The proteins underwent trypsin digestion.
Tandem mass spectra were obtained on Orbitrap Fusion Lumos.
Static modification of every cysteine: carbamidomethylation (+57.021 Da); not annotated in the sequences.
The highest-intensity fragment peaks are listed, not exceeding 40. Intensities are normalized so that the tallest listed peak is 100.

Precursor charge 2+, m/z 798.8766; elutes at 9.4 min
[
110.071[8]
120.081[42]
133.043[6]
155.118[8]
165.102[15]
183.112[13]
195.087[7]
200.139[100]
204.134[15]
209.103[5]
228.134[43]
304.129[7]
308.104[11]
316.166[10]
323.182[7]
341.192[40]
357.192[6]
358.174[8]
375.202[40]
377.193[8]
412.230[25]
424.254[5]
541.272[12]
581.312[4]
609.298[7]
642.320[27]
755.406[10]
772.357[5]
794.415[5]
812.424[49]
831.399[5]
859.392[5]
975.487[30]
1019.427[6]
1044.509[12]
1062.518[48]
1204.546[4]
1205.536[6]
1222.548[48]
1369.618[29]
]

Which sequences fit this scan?
NLFCSYGLTEAHGK
Match confidence: very strong, 99%

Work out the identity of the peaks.
200.14 a2
812.42 y8
1062.52 y10
1222.55 y11
228.13 b2
120.08 F immonium
341.19 y3
375.20 b3
975.49 y9
1369.62 y12
642.32 y6
412.23 y4
204.13 y2
541.27 y5
1044.51 y10-H2O
308.10 internal FC
755.41 y7
110.07 H immonium
358.17 b3-NH3
323.18 y3-H2O
195.09 internal HG
133.04 C(cam) immonium
357.19 b3-H2O
209.10 internal AH
794.42 y8-H2O
1204.55 y11-H2O